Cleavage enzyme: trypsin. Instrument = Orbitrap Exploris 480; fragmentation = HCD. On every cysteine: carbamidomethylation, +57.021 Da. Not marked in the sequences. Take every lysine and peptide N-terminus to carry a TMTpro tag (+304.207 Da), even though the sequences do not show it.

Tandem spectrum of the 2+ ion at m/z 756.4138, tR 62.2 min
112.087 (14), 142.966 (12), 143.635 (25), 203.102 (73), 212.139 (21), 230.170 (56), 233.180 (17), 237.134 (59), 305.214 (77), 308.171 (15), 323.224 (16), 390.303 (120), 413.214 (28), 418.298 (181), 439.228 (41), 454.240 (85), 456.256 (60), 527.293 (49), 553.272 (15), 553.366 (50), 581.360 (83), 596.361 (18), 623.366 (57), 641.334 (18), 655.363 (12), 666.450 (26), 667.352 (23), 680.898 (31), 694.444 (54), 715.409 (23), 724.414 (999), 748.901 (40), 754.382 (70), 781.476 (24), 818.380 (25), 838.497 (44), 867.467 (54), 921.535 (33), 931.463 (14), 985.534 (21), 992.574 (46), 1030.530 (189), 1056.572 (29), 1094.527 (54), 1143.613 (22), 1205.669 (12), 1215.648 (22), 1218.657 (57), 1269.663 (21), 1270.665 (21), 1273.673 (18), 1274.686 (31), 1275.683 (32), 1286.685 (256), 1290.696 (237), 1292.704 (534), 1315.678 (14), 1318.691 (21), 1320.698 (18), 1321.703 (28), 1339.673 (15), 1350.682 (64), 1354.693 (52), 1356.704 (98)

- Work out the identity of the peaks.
  112.09 imm. R-NH3
203.10 y2
305.21 intact tag
390.30 a1
418.30 b1
439.23 y4-NH3
456.26 y4
527.29 y5
553.37 a2
581.36 b2
655.36 b9^2
666.45 a3
667.35 y7-CH4SO
694.44 b3
724.41 prec-CH4SO^2
754.38 y8-CH4SO
781.48 b4
818.38 y8
838.50 b5
867.47 y9-CH4SO
921.54 b6-CH4SO
931.46 y9
985.53 b6
992.57 b7-CH4SO
1030.53 y10-CH4SO
1056.57 b7
1094.53 y10
1292.70 b9-NH3

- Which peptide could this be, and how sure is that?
  IYISGM[Oxidation]APRPS
Match confidence: confident
Runners-up: none